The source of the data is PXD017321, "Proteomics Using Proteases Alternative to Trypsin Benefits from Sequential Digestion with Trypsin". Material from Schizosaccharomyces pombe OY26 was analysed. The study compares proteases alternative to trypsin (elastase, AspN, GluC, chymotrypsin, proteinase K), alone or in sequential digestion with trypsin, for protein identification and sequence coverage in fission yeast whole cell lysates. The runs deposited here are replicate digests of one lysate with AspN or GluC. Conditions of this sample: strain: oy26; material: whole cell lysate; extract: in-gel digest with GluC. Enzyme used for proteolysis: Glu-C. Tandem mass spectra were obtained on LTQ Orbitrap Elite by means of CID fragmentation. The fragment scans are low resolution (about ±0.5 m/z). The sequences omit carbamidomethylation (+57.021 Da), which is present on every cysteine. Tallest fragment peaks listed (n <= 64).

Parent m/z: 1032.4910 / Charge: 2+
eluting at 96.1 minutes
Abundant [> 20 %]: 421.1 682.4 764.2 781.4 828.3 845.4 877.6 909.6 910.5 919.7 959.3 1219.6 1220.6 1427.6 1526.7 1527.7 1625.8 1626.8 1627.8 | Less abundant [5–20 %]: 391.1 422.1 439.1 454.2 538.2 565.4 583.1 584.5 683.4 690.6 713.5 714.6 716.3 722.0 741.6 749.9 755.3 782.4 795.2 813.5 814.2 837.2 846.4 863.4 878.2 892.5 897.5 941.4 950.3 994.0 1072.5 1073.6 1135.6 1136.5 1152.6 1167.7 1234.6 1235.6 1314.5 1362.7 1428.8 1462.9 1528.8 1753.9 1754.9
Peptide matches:
1) FDEPINEPEKDLVVQYE - high, 99%
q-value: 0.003 | Species: Schizosaccharomyces pombe | Measured neutral mass: 2062.967 Da
Interpreted peaks: {"1625.8": "b14+", "1626.8": "b14+ M+1", "1526.7": "b13+", "1527.7": "b13+ M+1", "1219.6": "y10+", "959.3": "y16++ or b16++", "845.4": "b7+", "1220.6": "y10+ M+1", "828.3": "b7-NH3+", "877.6": "b15++", "1427.6": "b12+", "837.2": "y14++", "439.1": "y3+", "1428.8": "b12+ M+1", "538.2": "y4+", "1753.9": "b15+", "846.4": "b7+ M+1", "813.5": "b14++", "1314.5": "b11+", "716.3": "b6+", "1754.9": "b15+ M+1", "892.5": "y15-H2O++"}